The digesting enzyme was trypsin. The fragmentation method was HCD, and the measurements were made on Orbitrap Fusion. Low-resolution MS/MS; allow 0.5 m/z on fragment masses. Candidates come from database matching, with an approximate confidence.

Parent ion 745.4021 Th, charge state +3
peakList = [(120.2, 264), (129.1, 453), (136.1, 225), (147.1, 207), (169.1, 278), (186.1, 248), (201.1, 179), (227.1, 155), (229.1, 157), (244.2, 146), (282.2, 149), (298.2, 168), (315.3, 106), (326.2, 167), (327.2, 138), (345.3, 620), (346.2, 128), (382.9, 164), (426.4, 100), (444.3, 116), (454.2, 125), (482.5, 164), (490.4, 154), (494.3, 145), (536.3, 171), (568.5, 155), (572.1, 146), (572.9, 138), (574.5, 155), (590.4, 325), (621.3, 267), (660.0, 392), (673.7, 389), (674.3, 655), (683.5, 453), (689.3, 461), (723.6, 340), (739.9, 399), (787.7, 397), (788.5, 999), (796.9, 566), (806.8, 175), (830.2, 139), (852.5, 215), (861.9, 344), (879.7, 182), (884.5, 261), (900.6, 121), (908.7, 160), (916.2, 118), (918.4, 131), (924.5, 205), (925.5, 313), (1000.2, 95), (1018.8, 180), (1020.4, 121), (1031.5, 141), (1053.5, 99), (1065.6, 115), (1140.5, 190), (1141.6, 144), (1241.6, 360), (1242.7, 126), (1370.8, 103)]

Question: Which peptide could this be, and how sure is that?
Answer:
  VESAPALPVEPIENVSASVPTK [almost certain]

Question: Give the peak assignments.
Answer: 147.1 -> y1, 345.3 -> y3, 444.3 -> y4, 689.3 -> y7, 788.5 -> y8, 1031.5 -> y10, 1241.6 -> y12, 621.3 -> y12(2+), 1370.8 -> y13, 924.5 -> y18(2+), 229.1 -> b2, 723.6 -> b14(2+), 852.5 -> b17(2+), 129.1 -> y1-H2O, 884.5 -> y9-H2O, 298.2 -> b3-H2O, 201.1 -> a2, 1242.7 -> y12 iso1

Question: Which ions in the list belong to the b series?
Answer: b2, b14 and b17.

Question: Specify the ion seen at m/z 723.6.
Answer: m/z 723.6 represents b14(2+), namely the first 14 residues (VESAPALPVEPIEN), charge 2+.

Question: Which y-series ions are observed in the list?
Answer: y1, y3, y4, y7, y8, y10, y12, y13 and y18.

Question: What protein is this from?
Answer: WW domain-containing protein (fnbp4.L, A0A974D1I9), residues 591 to 612.